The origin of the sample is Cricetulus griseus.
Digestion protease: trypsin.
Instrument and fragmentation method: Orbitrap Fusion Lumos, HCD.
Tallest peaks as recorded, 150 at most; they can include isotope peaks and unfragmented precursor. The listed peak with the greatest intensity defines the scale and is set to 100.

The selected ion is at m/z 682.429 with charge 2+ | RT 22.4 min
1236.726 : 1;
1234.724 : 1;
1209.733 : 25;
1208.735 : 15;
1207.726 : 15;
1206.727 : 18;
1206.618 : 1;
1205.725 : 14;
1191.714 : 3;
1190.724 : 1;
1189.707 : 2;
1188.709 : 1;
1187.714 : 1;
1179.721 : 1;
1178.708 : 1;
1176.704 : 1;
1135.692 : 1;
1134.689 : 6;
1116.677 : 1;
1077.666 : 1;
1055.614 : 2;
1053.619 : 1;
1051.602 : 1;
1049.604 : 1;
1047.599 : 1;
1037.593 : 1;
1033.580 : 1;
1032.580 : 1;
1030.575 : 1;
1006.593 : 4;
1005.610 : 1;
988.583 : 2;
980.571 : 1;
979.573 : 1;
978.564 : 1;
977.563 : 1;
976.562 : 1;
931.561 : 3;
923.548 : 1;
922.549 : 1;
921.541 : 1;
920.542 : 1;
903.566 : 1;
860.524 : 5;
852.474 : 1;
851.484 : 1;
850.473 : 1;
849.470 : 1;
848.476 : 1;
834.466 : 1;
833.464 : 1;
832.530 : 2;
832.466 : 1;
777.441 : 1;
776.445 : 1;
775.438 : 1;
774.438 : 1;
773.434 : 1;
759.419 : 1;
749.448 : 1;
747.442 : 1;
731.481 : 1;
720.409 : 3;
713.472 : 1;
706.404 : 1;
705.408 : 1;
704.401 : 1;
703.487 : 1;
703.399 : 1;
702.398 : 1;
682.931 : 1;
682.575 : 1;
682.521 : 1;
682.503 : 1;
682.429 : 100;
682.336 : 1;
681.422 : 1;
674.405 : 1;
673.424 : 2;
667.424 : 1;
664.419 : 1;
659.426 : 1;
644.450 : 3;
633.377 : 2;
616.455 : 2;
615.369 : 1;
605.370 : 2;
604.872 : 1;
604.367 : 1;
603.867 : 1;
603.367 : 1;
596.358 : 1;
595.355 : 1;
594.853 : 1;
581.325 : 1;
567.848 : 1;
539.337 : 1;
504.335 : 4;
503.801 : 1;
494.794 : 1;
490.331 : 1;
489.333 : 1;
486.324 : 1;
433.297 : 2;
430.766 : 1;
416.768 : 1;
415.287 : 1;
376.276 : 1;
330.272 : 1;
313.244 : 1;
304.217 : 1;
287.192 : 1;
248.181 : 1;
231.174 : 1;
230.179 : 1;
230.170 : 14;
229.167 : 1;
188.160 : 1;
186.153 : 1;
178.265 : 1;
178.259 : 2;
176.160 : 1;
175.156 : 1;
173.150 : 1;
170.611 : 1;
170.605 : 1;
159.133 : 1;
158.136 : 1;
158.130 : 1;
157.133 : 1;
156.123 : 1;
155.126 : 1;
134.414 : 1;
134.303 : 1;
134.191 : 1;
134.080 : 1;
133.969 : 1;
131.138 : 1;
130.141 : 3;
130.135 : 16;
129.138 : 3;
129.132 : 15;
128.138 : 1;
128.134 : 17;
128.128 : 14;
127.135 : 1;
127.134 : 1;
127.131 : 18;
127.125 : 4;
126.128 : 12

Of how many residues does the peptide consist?
7 residues in total.

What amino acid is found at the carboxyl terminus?
K, that is, lysine.

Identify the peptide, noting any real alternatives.
(+229.16)-GK(+229.16)SEAGK(+229.16) (confident)

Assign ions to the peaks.
- tag reporter, 126.13
- tag reporter, 127.13
- tag reporter, 127.13
- tag reporter, 127.13
- tag reporter, 127.14
- tag reporter, 128.13
- tag reporter, 128.13
- tag reporter, 128.14
- tag reporter, 129.13
- tag reporter, 129.14
- tag reporter, 130.14
- tag reporter, 130.14
- tag reporter, 131.14
- tag ion, 230.17
- tag ion isotope, 231.17
- b1, 287.19
- y1, 376.28
- y2-18, 415.29
- b4(2+), 430.77
- y2, 433.30
- y3-18, 486.32
- b6(2+), 494.79
- y3, 504.34
- y6(2+), 539.34
- y4-18, 615.37
- a2, 616.46
- y4, 633.38
- b2, 644.45
- prec-18(2+), 673.42
- prec(2+), 682.43
- y5-18, 702.40
- y5-18 isotope, 703.40
- a3, 703.49
- b3-18, 713.47
- y5, 720.41
- b3, 731.48
- a4, 832.53
- b4, 860.52
- a5, 903.57
- b5, 931.56
- b6, 988.58
- y6, 1077.67

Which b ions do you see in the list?
b1, b2, b3, b4, b5 and b6.

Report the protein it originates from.
High mobility group protein B2 (Hmgb2, A0A8C2QD03), residues 166 to 172; it is shared, with other genes numbering 1.

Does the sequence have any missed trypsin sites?
The count is 1, after K2.